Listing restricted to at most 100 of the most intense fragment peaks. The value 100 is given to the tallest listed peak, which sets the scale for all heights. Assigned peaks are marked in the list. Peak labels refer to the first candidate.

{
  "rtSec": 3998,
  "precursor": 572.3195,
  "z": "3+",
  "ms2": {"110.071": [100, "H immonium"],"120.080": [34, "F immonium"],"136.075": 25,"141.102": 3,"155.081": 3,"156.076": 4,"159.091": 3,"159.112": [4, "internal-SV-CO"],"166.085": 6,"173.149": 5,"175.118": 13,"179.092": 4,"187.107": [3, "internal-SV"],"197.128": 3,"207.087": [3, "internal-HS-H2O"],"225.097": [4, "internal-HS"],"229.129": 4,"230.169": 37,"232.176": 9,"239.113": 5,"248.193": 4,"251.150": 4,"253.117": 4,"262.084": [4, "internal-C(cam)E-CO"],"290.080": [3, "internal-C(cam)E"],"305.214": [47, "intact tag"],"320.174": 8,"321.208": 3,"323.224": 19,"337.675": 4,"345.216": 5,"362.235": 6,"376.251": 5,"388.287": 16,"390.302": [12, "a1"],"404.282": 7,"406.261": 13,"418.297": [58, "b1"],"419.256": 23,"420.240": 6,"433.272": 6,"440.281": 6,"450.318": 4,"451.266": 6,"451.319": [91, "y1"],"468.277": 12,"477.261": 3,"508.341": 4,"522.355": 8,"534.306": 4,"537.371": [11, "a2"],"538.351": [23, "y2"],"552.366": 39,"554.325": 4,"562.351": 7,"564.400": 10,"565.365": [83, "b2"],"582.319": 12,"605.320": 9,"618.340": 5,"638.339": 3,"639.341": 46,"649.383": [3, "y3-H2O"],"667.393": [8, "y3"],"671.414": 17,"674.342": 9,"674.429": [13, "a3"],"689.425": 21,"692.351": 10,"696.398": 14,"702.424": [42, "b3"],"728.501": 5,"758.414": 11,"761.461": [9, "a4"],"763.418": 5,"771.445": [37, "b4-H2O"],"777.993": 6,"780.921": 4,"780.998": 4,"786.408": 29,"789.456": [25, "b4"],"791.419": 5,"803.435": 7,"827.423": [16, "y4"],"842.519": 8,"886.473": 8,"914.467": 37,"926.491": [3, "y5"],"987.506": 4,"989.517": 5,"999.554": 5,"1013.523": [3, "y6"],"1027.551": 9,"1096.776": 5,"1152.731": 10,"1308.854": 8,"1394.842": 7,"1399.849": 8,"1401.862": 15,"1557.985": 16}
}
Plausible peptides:
1) (tmtpro)-LFHSVC(cam)ESK(tmtpro) | 99%
Elemental formula: C64[13C]14H125N15[15N]4O21S
Intensity explained: 47%
Bonds covered: 8 of 8
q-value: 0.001
Source protein: N-alpha-acetyltransferase 15, NatA auxiliary subunit (Naa15, Q80UM3)
Precursor neutral mass: 1713.937 Da
Residues whose order the peaks leave open: none
Probably mixed in: (tmtpro)-NYGFQIHTK(tmtpro)/3 at m/z 572.66, with 552.366 is y2, 582.319 is b2, 639.341 is b3, 689.425 is y3, 786.408 is b4, 914.467 is b5, 1027.551 is b6

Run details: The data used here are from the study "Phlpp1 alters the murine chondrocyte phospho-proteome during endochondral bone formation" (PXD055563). Organism: Mus musculus. Recorded for this sample: material: chondrocytes; extract: total protein (unenriched); fraction: 03. The sample was digested using trypsin. Measurements were performed with Orbitrap Fusion Lumos as the instrument.